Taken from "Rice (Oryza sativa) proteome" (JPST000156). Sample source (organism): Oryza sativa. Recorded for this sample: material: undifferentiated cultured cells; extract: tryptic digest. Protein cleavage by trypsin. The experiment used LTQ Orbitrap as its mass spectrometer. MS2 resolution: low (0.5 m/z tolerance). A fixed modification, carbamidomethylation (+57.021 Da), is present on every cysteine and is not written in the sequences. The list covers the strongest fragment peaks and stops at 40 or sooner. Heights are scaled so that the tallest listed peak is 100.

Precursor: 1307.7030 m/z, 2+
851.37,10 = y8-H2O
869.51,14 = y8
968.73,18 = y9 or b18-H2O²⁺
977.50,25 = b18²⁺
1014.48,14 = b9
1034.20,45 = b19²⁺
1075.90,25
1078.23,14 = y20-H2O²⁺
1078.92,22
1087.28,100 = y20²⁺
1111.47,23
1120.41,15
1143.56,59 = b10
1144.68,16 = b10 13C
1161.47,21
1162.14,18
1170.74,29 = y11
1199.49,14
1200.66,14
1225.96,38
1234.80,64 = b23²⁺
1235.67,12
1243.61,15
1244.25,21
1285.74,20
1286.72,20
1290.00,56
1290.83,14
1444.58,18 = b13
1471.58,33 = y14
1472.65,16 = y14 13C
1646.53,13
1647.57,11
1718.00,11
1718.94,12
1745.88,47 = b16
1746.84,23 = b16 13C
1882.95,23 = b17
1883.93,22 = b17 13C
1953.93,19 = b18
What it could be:
1. VINDRFGIVEGLMTTVHAITATQK (very high, 99%)
Formula: C115H192N32O35S; Theoretical neutral mass: 2613.3949 Da; Error: -1.3 ppm; Backbone bonds with an ion: 9 of 23; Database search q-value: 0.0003; Residues the ladder does not order: V1-D4, R5-V9, G11-M13, T14-V16, T20-Q23